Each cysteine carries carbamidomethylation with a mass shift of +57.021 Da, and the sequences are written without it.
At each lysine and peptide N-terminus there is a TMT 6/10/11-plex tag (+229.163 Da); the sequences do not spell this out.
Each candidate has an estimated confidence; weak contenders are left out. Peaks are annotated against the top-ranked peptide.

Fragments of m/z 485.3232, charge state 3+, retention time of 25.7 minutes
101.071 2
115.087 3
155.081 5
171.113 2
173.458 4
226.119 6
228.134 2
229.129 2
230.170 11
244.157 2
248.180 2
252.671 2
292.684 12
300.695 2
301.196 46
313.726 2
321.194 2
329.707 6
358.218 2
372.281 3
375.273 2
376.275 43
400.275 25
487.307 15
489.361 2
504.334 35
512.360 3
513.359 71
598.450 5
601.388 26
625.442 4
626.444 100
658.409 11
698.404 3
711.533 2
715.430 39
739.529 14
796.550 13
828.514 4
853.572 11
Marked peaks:
376.275  y1 +K
504.334  y2 +Q
252.671  y2²⁺
601.388  y3 +P
301.196  y3²⁺
658.409  y4 +G
329.707  y4²⁺
715.430  y5 +G
358.218  y5²⁺
828.514  y6 +I
400.275  b2 +AV
513.359  b3 +I
626.444  b4 +L
739.529  b5 +I
796.550  b6 +G
853.572  b7 +G
487.307  y2-NH3
244.157  y2-NH3²⁺
292.684  y3-NH3²⁺
321.194  y4-NH3²⁺
698.404  y5-NH3
372.281  a2
598.450  a4
711.533  a5
155.081  internal-GP
171.113  internal-IG
226.119  internal-PQ
228.134  internal-IGG
101.071  immonium Q
230.170  cleaved tag
Top candidate: AVILIGGPQK (firm)
Matched intensity: 95%
Cleavages seen: 8 of 9
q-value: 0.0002
Source protein: Mannose-1-phosphate guanylyltransferase regulatory subunit alpha (GMPPA, Q96IJ6)
Position in protein: 4-13
Species: Homo sapiens
Measured neutral mass: 1452.948 Da
Residues the ladder does not order: A1-V2

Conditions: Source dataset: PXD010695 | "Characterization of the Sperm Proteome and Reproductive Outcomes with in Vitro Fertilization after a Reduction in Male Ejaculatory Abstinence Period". The sample derives from Homo sapiens. Conditions of this sample: material: sperm from semen; clinical group: normal. Protein cleavage by trypsin. These are HCD spectra acquired on Orbitrap Fusion.